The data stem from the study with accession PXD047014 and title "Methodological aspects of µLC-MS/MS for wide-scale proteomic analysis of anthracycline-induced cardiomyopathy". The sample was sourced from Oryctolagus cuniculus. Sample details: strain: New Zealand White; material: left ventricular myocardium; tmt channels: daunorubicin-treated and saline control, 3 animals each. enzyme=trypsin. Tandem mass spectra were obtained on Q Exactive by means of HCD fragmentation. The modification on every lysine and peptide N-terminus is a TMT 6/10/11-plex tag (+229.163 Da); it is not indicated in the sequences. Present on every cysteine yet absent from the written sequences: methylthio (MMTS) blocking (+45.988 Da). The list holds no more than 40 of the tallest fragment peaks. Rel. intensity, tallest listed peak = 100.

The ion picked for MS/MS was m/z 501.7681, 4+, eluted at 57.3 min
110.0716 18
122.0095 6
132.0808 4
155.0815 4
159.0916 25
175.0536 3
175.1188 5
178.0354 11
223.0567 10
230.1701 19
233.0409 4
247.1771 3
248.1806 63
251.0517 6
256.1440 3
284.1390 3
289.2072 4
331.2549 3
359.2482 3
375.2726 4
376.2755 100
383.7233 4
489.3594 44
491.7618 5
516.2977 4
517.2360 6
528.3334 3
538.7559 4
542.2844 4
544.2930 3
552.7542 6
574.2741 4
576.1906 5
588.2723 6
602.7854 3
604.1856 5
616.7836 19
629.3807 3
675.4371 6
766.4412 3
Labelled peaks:
376.2755	y1
489.3594	y2
675.4371	y3
517.2360	b7(2+)
552.7542	b8(2+)
588.2723	b9(2+)
616.7836	b10(2+)
359.2482	y1-NH3
155.0815	int GP
256.1440	int PW-CO
284.1390	int PW
110.0716	immonium H
159.0916	immonium W
230.1701	cleaved tag
Possible sequences:
  CTTDHISAAGPWLK, secure, 99%
Monoisotopic mass: 2003.0374 Da | Error: +2.9 ppm | Explained intensity: 60% | Backbone bonds with an ion: 7 of 13 | Protein match: Aconitate hydratase, mitochondrial (ACO2, G1TUX2) | Position in protein: 610-623 | Organism: Oryctolagus cuniculus | Stretches of unproven order: C1-S7